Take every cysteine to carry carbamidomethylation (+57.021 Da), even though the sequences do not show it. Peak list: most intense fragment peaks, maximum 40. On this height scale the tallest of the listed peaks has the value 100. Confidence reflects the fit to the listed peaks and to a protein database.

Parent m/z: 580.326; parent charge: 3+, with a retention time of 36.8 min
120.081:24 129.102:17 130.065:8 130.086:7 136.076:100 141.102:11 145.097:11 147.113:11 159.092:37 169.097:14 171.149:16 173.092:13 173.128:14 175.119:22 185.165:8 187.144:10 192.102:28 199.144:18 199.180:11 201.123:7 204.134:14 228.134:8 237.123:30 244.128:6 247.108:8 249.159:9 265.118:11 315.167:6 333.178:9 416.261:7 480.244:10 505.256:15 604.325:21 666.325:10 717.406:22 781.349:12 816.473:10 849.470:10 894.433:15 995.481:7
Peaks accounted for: y1 (175.12), y4 (505.26), y5 (604.33), y6 (717.41), y7 (816.47), b2 (228.13)
Leading candidate: INNPALTAQVLVCVAR
Estimated confidence: probable
Competing matches: none
PTMs: only the fixed ones
Formula: C75H131N23O22S
Intensity explained: 16%
Bond coverage: 6 of 15
Measured neutral mass: 1737.956 Da
Order not shown by the fragments: I1-N2, N3-Q9, C13-A15

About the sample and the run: The protease used was trypsin. Instrument: Q Exactive HF, HCD.